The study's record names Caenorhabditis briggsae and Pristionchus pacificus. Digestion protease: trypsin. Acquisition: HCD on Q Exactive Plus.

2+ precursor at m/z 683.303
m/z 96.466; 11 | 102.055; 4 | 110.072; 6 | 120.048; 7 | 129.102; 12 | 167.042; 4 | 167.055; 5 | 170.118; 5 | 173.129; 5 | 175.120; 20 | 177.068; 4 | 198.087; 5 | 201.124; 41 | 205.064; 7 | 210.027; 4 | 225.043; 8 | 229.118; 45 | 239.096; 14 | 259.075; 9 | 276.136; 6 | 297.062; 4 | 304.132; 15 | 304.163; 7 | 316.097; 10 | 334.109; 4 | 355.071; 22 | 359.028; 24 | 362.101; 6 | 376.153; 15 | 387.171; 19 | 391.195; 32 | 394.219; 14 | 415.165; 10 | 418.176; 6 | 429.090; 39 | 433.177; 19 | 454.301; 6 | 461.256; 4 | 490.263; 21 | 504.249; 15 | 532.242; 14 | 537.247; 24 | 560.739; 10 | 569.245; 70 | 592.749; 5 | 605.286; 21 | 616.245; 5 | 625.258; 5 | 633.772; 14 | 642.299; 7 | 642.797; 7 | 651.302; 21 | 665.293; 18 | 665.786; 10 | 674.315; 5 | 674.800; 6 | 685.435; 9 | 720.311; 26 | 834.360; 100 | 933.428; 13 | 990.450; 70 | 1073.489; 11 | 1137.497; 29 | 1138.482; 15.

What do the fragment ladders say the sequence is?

The precursor has m/z 683.303 and charge 2+, which gives a neutral mass of 1364.591 Da.

We read the y series from the C-terminus, starting from water plus a proton (19.018):
y1 175.120: +156.102 = R
y2 304.163: +129.043 = E
y3 391.195: +87.032 = S
y4 490.263: +99.068 = V
y5 605.286: +115.023 = D
y6 720.311: +115.025 = D
y7 834.360: +114.049 = N
y8 933.428: +99.068 = V
y9 990.450: +57.022 = G
y10 1137.497: +147.047 = M(+15.99)
The whole peptide (MH+) lies 228.10 above the last y ion, matching a gap consistent with D + L/I, or E + V, or M + P, or N + N

b fragments, read from the N-terminus, starting with one proton (1.007):
b2 229.118: +228.111 = a gap consistent with D + L/I, or E + V, or M + P
b3 376.153: +147.035 = M(+15.99)
b4 433.177: +57.024 = G
b5 532.242: +99.065 = V

From these steps alone: <gap 228.111>M(+15.99)GVNDDVSER.

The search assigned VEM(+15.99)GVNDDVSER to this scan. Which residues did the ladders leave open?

VE accounts for the 228.111 gap (calc. 228.111).
Peptide mass: 1364.588 Da (calculated).

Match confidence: 99%
Ions assigned: {"imm. E": 102.055, "y_1": 175.120, "int. M(+15.99)G-CO": 177.068, "a_2": 201.124, "int. M(+15.99)G": 205.064, "b_2": 229.118, "int. M(+15.99)GV": 304.132, "y_2": 304.163, "int. EM(+15.99)G-H2O": 316.097, "int. EM(+15.99)G": 334.109, "b_3": 376.153, "y_3": 391.195, "b_4-H2O": 415.165, "int. M(+15.99)GVN": 418.176, "b_4": 433.177, "y_4": 490.263, "a_5": 504.249, "b_5": 532.242, "y_10-CH4SO 2+": 537.247, "y_10-NH3 2+": 560.739, "y_10 2+": 569.245, "y_5": 605.286, "y_11-NH3 2+": 625.258, "y_11 2+": 633.772, "precursor-CH4SO 2+": 651.302, "precursor-NH3 2+": 674.800, "y_6": 720.311, "y_7": 834.360, "y_8": 933.428, "y_9": 990.450, "y_10-CH4SO": 1073.489, "y_10": 1137.497}